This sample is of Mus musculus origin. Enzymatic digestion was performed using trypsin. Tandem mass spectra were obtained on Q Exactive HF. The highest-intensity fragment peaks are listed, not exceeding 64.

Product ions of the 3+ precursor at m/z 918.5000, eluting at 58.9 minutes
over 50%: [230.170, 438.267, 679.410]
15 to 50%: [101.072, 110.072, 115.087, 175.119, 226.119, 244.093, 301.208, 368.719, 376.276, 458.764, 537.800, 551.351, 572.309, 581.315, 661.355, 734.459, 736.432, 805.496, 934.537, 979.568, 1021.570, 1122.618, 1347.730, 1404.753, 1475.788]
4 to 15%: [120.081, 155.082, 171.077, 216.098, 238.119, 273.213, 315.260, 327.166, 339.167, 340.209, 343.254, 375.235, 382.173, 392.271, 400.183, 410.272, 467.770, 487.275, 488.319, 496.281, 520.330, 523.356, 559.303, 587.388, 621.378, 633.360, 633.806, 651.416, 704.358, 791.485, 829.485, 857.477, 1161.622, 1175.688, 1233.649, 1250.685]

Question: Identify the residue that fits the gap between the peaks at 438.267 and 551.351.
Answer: That is a gap of 113.084, so it matches leucine or isoleucine (L/I) (residue mass 113.084).

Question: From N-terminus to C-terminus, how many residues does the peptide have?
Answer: 25 residues in total.

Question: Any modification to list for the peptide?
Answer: Yes, it carries a TMT 6/10/11-plex tag on the N-terminus.

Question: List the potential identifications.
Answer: (tmt)-AHLQGPTGTSVAGPQTSEAFVITVR
Probability: 0.99

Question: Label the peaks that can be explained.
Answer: 175.119: y1 | 375.235: y3 | 488.319: y4 | 587.388: y5 | 734.459: y6 | 805.496: y7 | 1021.570: y9 | 1122.618: y10 | 1250.685: y11 | 1347.730: y12 | 1404.753: y13 | 1475.788: y14 | 301.208: b1 | 438.267: b2 | 551.351: b3 | 679.410: b4 | 340.209: b4²⁺ | 736.432: b5 | 368.719: b5²⁺ | 934.537: b7 | 467.770: b7²⁺ | 496.281: b8²⁺ | 1233.649: y11-NH3 | 458.764: b7-H2O²⁺ | 487.275: b8-H2O²⁺ | 537.800: b9-H2O²⁺ | 1161.622: b10-H2O | 581.315: b10-H2O²⁺ | 273.213: a1 | 410.272: a2 | 523.356: a3 | 651.416: a4 | 155.082: internal GP | 226.119: internal PQ | 327.166: internal PQT | 101.072: imm. Q | 110.072: imm. H | 120.081: imm. F | 230.170: intact tag

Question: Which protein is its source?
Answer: Chondroitin sulfate proteoglycan 4 (Cspg4, Q8VHY0), residues 1807 to 1831.

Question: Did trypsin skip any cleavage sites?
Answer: No.